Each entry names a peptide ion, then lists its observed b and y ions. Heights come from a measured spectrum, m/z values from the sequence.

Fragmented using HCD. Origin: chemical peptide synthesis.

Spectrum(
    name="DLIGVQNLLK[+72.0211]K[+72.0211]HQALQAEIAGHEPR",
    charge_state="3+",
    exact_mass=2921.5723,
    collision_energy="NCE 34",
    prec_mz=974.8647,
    data={175.119: (15, "y1+"), 229.118: (62, "b2+"), 272.172: (61, "y2+"), 342.202: (18, "b3+"), 399.224: (42, "b4+"), 401.214: (10, "y3+"), 498.292: (10, "b5+"), 538.273: (3, "y4+"), 595.295: (22, "y5+"), 626.351: (3, "b6+"), 666.332: (34, "y6+"), 740.394: (4, "b7+"), 778.900: (22, "y14++"), 779.416: (34, "y7+"), 853.478: (4, "b8+"), 878.958: (17, "y15++"), 908.458: (24, "y8+"), 979.016: (22, "y16++"), 979.496: (51, "y9+"), 1035.558: (24, "y17++"), 1092.100: (16, "y18++"), 1107.554: (35, "y10+"), 1149.122: (27, "y19++"), 1213.151: (19, "y20++"), 1220.638: (27, "y11+"), 1262.685: (11, "y21++"), 1291.196: (39, "y22++"), 1291.675: (100, "y12+"), 1347.738: (6, "y23++"), 1419.734: (31, "y13+"), 1556.793: (30, "y14+"), 1756.909: (11, "y15+"), 1957.025: (6, "y16+")}
)

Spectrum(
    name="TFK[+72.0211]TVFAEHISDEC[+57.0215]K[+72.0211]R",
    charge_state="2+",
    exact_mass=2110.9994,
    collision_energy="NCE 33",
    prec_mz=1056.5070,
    data={175.119: (36, "y1+"), 249.123: (19, "b2+"), 375.235: (11, "y2+"), 449.239: (100, "b3+"), 550.287: (56, "b4+"), 649.356: (14, "b5+"), 796.424: (4, "b6+"), 867.461: (6, "b7+"), 996.504: (7, "b8+"), 1133.563: (29, "b9+"), 1448.706: (9, "b12+")}
)

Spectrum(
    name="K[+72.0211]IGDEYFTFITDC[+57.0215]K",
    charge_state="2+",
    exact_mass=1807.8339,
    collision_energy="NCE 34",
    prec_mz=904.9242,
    data={147.113: (48, "y1+"), 314.207: (100, "b2+"), 371.229: (43, "b3+"), 486.256: (49, "b4+"), 615.298: (25, "b5+"), 1495.641: (18, "y12+")}
)

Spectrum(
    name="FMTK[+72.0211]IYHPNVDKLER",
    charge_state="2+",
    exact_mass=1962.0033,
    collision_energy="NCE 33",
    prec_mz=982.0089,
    data={175.119: (9, "y1+"), 279.116: (9, "b2+"), 380.164: (4, "b3+"), 417.246: (5, "y3+"), 545.341: (19, "y4+"), 554.299: (5, "y9++"), 580.280: (11, "b4+"), 692.373: (4, "y11++"), 693.364: (4, "b5+"), 792.431: (4, "y12++"), 842.954: (5, "y13++"), 856.427: (5, "b6+"), 908.475: (5, "y14++"), 970.532: (100, "y8+"), 993.486: (6, "b7+"), 1107.591: (32, "y9+"), 1270.654: (54, "y10+"), 1383.738: (17, "y11+"), 1684.902: (4, "y13+")}
)